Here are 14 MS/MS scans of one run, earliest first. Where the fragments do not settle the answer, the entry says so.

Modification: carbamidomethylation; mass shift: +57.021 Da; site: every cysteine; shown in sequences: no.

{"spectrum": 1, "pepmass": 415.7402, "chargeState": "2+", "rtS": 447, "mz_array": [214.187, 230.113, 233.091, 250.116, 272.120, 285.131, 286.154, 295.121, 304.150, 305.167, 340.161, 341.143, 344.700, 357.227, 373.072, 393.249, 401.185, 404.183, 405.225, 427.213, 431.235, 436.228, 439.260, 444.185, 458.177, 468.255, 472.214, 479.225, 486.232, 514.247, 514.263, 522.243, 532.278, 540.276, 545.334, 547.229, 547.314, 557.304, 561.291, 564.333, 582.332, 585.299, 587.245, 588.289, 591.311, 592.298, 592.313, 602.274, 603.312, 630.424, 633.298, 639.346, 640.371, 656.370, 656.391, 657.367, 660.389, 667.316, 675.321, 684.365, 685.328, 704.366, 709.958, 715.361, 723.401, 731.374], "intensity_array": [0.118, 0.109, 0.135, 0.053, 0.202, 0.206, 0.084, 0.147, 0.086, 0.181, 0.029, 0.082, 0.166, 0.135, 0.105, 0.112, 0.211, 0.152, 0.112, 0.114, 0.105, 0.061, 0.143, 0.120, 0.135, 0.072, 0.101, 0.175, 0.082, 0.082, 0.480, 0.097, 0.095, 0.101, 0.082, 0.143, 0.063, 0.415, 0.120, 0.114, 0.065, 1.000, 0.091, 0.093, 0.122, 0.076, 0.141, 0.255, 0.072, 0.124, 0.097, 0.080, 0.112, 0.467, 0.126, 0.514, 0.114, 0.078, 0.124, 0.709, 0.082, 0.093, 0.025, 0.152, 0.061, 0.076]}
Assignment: no reliable match
Precursor neutral mass: 829.466 Da

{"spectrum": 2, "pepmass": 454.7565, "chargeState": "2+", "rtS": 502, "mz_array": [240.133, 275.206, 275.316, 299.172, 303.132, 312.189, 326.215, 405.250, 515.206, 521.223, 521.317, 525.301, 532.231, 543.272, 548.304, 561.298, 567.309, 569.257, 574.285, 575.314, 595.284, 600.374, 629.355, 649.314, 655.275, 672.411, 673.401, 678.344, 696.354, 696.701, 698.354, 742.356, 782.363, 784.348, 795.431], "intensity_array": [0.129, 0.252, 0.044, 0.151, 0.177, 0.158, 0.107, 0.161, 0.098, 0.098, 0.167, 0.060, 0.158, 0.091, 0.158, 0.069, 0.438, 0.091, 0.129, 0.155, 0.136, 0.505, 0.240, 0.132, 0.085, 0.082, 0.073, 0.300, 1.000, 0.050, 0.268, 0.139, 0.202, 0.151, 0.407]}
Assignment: LVEYEKK
Chance of being right: 0.80
Not ruled out: none found
Precursor neutral mass: 907.498 Da
Peak assignments:
696.354  y5
567.309  y4
795.431  y6
678.344  y5-H2O
275.206  y2
521.223  int(VEYE)

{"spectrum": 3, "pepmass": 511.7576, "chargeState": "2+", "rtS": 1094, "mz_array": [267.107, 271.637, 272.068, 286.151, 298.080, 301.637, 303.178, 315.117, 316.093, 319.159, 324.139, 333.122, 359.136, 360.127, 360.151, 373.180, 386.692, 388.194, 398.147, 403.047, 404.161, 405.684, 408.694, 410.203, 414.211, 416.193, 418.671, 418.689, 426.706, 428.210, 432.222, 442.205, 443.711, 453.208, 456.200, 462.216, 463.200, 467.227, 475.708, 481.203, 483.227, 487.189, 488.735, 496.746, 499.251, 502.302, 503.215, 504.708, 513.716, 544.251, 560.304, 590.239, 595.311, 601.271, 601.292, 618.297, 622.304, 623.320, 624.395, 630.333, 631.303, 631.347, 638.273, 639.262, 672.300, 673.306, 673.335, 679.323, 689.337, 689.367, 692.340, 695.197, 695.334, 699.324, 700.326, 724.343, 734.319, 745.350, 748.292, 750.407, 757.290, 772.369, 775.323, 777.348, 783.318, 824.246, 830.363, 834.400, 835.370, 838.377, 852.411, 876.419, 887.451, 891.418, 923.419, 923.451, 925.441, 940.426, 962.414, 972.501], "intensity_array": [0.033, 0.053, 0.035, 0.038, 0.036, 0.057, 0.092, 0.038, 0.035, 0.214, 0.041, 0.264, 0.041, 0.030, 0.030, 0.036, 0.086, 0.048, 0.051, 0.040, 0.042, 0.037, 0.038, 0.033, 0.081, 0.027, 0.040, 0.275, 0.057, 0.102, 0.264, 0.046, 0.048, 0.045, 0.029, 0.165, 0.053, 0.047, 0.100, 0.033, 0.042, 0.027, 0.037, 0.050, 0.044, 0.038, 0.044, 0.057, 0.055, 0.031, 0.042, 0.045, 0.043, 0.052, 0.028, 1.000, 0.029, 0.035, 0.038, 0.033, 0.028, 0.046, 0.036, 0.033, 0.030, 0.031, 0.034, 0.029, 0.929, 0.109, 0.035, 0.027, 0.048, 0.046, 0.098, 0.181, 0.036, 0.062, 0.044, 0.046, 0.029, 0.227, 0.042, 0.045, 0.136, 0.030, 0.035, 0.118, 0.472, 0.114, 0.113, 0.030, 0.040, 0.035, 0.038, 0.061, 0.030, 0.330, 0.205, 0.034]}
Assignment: VAQELYDGK
Chance of being right: 0.70
Not ruled out: none found
Precursor neutral mass: 1021.501 Da
Peak assignments:
835.370  y7-NH3
319.159  y3
724.343  y6
834.400  y7-H2O
852.411  y7
428.210  b4
923.451  y8
426.706  y7(2+)
595.311  y5
410.203  b4-H2O
876.419  b8

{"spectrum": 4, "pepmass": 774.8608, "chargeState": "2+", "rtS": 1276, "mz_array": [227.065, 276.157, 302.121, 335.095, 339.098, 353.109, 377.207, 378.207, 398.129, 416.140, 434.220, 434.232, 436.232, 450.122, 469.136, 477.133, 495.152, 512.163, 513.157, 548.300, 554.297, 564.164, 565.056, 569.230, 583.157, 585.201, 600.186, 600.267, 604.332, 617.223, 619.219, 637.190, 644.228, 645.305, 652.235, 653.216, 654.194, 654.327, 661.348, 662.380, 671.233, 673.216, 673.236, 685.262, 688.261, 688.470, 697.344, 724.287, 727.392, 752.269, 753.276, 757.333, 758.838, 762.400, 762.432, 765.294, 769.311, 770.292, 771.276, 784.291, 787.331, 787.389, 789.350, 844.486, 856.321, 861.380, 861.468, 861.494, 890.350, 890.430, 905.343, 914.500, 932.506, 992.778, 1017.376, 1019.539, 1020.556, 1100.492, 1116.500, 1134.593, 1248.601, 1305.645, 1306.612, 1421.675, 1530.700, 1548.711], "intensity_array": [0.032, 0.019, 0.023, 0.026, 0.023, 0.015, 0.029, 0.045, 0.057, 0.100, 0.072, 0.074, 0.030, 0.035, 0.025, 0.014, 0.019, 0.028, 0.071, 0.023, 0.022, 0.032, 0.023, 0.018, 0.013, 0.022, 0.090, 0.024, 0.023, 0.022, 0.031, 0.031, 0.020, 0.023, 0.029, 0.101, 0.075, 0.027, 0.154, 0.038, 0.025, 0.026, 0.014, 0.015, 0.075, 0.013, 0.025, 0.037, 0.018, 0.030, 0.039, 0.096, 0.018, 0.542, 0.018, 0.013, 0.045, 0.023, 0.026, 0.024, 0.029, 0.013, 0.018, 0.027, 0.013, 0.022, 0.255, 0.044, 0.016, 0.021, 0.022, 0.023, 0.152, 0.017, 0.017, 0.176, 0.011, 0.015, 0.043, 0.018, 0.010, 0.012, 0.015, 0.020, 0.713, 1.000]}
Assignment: unidentified
Precursor neutral mass: 1547.707 Da

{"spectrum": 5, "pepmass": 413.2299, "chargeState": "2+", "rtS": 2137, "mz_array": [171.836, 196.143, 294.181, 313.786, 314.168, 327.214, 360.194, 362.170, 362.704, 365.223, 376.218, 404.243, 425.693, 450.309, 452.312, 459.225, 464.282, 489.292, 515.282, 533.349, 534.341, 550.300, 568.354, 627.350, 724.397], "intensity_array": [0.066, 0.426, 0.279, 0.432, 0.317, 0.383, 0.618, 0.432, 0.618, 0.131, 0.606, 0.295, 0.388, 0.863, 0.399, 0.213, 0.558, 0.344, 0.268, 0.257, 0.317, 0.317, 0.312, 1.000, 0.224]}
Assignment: unidentified
Precursor neutral mass: 824.445 Da

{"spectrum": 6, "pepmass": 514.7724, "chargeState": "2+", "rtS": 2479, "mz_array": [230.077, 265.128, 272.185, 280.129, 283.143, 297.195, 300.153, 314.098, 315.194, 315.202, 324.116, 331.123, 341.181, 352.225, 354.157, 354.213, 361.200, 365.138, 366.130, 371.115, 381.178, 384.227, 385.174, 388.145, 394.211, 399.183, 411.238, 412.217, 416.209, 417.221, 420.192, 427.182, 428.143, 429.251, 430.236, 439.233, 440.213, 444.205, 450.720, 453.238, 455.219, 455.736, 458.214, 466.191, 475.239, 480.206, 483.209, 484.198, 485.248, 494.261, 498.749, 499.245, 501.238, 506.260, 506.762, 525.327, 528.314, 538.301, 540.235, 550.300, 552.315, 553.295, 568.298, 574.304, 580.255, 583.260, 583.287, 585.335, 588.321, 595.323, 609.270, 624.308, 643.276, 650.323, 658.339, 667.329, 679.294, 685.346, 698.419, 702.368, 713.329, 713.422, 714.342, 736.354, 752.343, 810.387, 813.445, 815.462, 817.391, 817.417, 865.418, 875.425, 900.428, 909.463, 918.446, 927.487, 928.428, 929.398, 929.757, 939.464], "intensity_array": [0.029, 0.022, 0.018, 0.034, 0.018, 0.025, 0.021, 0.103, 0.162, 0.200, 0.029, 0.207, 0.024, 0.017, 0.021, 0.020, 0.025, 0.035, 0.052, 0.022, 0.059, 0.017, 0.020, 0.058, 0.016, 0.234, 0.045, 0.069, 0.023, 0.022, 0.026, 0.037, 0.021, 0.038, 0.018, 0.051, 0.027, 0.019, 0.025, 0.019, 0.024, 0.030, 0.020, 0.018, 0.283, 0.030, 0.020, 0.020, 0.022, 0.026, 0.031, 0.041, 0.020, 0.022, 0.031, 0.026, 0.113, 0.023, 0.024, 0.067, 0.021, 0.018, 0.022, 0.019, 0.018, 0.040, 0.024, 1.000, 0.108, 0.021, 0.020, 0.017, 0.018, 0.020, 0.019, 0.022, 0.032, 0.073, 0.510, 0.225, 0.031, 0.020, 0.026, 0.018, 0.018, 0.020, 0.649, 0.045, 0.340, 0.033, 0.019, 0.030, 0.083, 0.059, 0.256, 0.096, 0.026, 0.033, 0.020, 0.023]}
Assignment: unidentified
Precursor neutral mass: 1027.530 Da

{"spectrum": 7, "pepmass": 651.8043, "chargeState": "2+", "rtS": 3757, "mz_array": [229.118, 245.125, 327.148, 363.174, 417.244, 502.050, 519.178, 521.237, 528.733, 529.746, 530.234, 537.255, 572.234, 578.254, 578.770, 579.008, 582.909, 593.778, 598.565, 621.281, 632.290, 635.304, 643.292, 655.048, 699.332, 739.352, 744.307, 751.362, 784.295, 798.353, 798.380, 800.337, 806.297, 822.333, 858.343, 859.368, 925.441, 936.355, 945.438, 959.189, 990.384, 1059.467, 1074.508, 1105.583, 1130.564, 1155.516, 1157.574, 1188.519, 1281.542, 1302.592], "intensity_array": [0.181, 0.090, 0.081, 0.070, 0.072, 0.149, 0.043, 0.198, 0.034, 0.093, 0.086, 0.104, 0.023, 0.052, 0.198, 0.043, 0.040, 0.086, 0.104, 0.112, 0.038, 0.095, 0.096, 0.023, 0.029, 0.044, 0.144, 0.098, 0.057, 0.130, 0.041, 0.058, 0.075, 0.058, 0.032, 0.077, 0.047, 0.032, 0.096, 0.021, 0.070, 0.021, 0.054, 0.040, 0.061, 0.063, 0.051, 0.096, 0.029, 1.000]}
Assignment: IDQFYDMIEK picked at isotope +1
Chance of being right: 0.85
Not ruled out: none found
Chemical formula: C59H88N12O19S
Matched intensity: 15%
Precursor neutral mass: 1301.594 Da (M+1 peak)
Peak assignments:
229.118  b2
537.255  y8(2+)
945.438  y7
1188.519  y9
635.304  y5
1155.516  b9
798.380  y6
528.733  y8-NH3(2+)

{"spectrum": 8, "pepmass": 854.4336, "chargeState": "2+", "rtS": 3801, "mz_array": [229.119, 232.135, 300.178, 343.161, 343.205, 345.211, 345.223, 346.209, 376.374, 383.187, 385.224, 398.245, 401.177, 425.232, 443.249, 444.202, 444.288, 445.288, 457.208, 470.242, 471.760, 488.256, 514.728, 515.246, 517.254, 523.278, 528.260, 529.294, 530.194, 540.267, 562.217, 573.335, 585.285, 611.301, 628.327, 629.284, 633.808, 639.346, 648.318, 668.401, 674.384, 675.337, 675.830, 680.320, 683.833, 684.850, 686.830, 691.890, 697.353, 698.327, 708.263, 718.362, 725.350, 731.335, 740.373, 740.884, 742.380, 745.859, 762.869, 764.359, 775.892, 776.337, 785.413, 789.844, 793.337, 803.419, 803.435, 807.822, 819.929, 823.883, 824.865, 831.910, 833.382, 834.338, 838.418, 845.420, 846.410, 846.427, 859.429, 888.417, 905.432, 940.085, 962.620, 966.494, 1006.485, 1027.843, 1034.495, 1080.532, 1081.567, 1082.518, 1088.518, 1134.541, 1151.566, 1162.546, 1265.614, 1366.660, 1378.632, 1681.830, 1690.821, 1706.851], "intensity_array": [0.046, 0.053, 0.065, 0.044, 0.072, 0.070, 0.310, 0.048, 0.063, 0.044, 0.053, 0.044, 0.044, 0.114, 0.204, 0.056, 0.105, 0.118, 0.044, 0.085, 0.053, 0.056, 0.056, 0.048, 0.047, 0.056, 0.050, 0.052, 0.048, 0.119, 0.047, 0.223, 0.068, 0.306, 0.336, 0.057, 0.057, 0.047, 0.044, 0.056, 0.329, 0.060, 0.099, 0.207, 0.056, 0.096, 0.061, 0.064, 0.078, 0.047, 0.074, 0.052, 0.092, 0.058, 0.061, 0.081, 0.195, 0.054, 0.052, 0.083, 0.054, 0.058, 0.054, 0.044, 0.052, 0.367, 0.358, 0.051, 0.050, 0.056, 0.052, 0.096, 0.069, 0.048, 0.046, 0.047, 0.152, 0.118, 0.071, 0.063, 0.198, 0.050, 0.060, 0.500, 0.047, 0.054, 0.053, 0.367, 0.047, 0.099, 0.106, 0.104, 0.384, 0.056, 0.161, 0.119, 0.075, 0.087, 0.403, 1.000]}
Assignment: unassigned
Precursor neutral mass: 1706.853 Da

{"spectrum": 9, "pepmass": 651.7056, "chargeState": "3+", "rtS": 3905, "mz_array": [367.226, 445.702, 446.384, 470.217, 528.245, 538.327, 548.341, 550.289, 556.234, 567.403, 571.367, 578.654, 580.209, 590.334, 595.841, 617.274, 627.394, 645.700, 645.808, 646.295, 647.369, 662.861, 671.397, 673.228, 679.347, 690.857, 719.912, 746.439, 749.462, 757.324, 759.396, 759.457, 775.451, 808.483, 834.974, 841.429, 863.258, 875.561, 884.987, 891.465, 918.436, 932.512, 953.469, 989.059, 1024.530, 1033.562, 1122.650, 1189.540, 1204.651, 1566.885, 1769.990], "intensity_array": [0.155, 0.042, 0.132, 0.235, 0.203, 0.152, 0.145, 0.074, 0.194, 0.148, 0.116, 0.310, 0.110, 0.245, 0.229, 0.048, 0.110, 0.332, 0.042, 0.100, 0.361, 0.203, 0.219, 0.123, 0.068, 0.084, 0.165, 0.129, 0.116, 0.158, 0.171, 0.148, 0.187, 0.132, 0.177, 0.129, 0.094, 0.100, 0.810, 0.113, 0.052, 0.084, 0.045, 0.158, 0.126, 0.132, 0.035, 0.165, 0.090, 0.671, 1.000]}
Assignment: none found
Precursor neutral mass: 1952.095 Da

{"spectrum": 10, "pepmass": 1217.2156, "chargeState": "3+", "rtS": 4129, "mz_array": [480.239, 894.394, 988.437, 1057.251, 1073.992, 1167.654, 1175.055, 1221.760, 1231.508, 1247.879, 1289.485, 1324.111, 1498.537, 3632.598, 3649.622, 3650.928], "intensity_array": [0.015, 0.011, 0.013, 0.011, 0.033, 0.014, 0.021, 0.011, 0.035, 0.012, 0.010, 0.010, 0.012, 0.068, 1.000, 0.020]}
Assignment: unidentified
Precursor neutral mass: 3648.625 Da

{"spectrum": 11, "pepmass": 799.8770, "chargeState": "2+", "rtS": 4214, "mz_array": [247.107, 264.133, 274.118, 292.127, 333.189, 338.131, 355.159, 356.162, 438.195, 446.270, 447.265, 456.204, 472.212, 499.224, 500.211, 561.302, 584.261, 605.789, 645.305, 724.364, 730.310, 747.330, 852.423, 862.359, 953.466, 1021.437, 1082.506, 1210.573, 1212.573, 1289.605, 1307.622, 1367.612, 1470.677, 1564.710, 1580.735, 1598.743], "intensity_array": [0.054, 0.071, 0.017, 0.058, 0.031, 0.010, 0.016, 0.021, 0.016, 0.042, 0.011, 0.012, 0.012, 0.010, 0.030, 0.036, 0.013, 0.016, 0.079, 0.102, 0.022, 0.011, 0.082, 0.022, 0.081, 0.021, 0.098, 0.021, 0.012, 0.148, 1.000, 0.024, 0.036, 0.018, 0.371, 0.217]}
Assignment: none found
Precursor neutral mass: 1597.739 Da

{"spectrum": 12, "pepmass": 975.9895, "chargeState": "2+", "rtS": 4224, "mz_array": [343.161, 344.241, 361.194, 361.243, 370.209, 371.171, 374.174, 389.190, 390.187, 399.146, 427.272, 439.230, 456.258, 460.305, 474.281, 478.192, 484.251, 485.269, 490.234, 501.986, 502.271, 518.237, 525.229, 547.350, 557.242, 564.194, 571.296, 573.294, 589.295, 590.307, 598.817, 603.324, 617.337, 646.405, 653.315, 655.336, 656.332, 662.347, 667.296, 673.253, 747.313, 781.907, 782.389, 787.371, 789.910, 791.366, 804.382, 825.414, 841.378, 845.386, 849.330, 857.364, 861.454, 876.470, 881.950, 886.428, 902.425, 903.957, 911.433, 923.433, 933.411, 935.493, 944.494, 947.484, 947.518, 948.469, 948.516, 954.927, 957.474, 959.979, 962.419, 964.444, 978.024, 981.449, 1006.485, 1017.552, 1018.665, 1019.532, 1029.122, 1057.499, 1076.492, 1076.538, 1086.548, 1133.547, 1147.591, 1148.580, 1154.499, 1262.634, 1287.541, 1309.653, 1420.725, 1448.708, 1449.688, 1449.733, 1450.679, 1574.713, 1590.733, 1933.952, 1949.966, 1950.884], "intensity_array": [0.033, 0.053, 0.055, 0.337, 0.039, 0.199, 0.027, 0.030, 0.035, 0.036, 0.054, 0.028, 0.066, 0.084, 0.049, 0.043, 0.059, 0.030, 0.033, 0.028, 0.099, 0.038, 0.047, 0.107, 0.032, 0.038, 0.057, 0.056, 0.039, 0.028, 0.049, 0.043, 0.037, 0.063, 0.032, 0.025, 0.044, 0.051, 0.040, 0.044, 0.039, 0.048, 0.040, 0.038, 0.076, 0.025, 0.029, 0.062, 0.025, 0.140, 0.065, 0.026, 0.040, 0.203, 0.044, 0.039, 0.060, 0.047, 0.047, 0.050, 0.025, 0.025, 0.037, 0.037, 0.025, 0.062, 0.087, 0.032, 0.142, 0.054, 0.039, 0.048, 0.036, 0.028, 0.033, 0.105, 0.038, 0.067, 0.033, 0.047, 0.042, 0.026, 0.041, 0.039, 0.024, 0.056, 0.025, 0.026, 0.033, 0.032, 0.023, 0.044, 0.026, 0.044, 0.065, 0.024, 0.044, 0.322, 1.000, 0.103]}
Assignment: unidentified
Precursor neutral mass: 1949.964 Da

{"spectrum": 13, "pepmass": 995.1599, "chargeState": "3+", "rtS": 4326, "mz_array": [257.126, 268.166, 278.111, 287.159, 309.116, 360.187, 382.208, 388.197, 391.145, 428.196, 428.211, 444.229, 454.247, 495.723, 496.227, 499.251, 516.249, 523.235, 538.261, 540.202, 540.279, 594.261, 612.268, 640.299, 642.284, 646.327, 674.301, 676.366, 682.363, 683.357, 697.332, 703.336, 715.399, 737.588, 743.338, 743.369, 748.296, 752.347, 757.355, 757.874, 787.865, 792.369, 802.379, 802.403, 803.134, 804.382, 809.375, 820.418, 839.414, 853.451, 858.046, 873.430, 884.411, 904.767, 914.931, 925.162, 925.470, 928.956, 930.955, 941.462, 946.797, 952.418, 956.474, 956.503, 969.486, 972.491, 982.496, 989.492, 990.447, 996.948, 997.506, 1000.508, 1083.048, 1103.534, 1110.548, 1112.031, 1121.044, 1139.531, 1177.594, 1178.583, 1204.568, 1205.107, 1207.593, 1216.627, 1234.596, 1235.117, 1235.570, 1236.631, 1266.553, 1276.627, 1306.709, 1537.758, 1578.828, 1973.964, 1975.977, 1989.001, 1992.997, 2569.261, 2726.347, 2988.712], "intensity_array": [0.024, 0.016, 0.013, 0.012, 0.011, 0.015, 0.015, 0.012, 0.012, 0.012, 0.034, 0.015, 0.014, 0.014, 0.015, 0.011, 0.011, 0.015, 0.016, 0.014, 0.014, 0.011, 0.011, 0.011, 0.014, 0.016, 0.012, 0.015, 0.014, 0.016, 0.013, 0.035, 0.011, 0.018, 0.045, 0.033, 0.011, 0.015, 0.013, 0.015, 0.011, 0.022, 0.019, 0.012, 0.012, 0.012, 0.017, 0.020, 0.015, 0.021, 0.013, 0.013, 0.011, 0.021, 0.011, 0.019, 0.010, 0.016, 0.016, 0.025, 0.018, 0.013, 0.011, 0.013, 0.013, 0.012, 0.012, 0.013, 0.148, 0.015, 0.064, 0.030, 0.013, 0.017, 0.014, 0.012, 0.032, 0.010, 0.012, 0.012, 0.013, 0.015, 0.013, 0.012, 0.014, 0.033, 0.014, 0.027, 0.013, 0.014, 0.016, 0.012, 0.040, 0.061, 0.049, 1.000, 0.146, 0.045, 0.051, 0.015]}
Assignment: no reliable match
Precursor neutral mass: 2982.458 Da

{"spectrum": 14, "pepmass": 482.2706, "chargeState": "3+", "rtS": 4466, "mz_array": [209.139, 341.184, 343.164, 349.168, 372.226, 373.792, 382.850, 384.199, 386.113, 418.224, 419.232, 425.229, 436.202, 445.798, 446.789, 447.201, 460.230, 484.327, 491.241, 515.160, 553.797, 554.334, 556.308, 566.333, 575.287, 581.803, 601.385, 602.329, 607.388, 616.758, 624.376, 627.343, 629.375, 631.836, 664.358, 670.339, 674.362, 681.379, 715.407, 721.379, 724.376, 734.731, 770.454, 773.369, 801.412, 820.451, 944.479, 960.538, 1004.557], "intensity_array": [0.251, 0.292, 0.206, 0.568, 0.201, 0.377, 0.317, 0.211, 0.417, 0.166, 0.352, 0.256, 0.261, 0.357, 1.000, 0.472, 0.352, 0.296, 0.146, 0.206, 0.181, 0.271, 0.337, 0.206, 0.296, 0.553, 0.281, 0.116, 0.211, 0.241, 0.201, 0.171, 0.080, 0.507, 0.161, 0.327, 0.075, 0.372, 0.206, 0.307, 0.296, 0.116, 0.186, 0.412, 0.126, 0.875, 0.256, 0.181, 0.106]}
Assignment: none found
Precursor neutral mass: 1443.790 Da

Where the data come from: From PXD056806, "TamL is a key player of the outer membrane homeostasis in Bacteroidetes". Organism: Flavobacterium johnsoniae. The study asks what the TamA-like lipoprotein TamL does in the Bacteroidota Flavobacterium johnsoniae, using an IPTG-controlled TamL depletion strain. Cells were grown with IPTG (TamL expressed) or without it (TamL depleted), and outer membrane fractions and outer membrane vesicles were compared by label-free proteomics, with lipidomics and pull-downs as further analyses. Experimental condition: medium: CYE medium. Peptides were generated by digestion with trypsin. Acquired on timsTOF Pro.